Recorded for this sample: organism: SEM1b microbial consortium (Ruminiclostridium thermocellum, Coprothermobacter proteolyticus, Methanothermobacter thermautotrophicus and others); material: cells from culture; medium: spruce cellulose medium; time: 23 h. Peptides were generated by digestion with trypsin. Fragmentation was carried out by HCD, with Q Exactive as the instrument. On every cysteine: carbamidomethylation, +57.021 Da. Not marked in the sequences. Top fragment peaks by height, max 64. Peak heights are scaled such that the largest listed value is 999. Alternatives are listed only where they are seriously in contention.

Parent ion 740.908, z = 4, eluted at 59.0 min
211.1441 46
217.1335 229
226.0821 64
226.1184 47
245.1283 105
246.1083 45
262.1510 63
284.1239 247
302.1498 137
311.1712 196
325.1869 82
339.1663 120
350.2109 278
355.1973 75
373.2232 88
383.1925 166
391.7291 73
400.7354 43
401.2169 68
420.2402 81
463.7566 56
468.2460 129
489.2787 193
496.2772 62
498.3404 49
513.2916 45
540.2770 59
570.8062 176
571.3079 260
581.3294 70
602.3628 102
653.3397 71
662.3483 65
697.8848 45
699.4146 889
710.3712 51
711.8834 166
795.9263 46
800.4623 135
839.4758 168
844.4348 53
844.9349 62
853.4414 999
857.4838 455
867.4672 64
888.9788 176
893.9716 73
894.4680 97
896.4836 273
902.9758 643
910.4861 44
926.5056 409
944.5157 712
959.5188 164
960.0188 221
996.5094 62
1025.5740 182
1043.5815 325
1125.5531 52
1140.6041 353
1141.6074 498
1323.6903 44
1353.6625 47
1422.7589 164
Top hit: [Gln->pyro-Glu]-QIKDLEETLNRVPADVIVSGTPINISR - firm
Chemical formula: C129H218N36O43
Calculated monoisotopic mass: 2959.5978 Da
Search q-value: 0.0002
Source protein: CobW/HypB/UreG nucleotide-binding domain-containing protein (COPRO5265_1089, B5Y9F3)
Organism: Coprothermobacter proteolyticus
Residues the ladder does not order: Q1-D4, E7-R11, P13-A14, N24-I25, S26-R27
Annotated peaks: 262.15 = y2, 489.28 = y4, 602.36 = y5, 699.41 = y6, 350.21 = y6++, 800.46 = y7, 400.74 = y7++, 857.48 = y8, 944.52 = y9, 1043.58 = y10, 468.25 = b4, 581.33 = b5, 710.37 = b6, 1323.69 = b11, 662.35 = b11++, 1422.76 = b12, 711.88 = b12++, 795.93 = b14++, 853.44 = b15++, 902.98 = b16++, 959.52 = b17++, 391.73 = y7-H2O++, 839.48 = y8-H2O, 420.24 = y8-H2O++, 926.51 = y9-H2O, 463.76 = y9-H2O++, 1025.57 = y10-H2O, 513.29 = y10-H2O++, 653.34 = b11-H2O++, 844.43 = b15-H2O++, 844.93 = b15-NH3++, 893.97 = b16-H2O++, 894.47 = b16-NH3++, 211.14 = int PI, 246.11 = int SGT, 284.12 = int PAD, 325.19 = int PIN, 383.19 = int VPAD, 496.28 = int PADVI, 960.02 = b17++ 13C